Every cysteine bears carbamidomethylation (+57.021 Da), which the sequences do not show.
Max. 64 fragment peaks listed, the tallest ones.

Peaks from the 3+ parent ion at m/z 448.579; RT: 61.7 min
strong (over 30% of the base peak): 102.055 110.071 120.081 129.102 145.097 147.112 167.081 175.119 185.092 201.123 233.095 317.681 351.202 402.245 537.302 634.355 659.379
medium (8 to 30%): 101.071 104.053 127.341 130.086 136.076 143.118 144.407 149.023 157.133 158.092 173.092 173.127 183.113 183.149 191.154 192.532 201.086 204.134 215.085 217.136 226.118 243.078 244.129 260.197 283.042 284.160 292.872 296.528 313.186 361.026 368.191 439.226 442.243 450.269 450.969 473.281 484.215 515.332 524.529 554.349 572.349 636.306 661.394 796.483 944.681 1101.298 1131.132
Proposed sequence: TAAAVAAESGILNR (probable)
PTMs: none
Intensity explained: 17%
Bond coverage: 7 of 13
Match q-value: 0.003
Protein match: Sulfide:quinone oxidoreductase, mitochondrial (SQOR, A0A671WFM8)
Position in protein: 361-374
Neutral mass: 1342.715 Da
Order not shown by the fragments: T1-A2, A4-E8, L12-N13
Fragment annotation: y1 (175.119) | y3 (402.245) | y4 (515.332) | y5 (572.349) | y6 (659.379) | b2 (173.092) | b3 (244.129) | y1-17 (158.092) | b3-18 (226.118) | a2 (145.097) | immonium E (102.055)

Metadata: Species of origin: Sparus aurata. Proteins were proteolysed with trypsin. Measured on Q Exactive.